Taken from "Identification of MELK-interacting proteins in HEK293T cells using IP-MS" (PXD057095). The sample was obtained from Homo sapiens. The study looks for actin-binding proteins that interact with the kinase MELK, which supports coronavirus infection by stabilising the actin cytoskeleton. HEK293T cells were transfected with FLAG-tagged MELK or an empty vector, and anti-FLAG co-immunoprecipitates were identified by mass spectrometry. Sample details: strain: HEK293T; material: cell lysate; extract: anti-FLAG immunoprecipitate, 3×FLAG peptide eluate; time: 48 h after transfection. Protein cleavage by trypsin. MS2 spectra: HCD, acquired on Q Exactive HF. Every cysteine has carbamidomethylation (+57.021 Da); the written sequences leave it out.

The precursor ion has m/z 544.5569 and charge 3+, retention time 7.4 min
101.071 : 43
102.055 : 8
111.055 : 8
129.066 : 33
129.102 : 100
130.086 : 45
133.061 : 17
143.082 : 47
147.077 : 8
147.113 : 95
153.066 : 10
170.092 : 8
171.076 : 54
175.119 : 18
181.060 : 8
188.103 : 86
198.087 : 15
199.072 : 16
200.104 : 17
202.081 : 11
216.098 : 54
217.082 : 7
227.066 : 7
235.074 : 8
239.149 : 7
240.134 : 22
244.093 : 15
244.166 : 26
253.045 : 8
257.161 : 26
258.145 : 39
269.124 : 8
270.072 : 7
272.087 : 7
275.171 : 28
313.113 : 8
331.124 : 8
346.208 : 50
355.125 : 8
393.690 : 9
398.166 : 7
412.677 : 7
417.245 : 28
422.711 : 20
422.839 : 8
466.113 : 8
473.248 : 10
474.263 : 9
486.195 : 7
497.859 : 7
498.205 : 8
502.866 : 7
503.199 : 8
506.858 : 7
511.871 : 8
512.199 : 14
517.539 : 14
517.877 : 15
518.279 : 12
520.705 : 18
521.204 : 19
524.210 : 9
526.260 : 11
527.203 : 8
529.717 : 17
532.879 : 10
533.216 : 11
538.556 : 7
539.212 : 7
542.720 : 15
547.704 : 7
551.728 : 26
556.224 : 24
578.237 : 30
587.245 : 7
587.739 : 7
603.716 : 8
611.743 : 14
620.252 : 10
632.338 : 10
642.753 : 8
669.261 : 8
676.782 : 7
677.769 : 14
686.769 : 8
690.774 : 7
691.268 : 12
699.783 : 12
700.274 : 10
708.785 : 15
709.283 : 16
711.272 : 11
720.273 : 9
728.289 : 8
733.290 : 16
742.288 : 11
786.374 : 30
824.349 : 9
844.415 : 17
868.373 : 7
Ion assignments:
- 101.071: imm(Q)
- 129.102: y1-H2O
- 130.086: y1-NH3
- 147.113: y1
- 188.103: a2
- 198.087: b2-H2O
- 199.072: b2-NH3
- 216.098: b2
- 257.161: y2-H2O
- 258.145: y2-NH3
- 275.171: y2
- 313.113: b3-H2O
- 331.124: b3
- 346.208: y3
- 417.245: y4
- 538.556: precursor-H2O^3+
- 542.720: y10-H2O^2+
- 551.728: y10^2+
- 578.237: y11-H2O^2+
- 587.245: y11^2+
- 632.338: y6
- 642.753: y12-NH3^2+
- 676.782: y13-CH4SO^2+
- 699.783: y13-H2O^2+
- 700.274: y13-NH3^2+
- 708.785: y13^2+
- 709.283: y13^2+ isotope
- 868.373: y8
Peptide call: NTDQASM(ox)PDNTAAQK plus an aluminium ion in place of three protons (+23.958 Da), site not determined (confidence 90%)
Precursor neutral mass: 1630.649 Da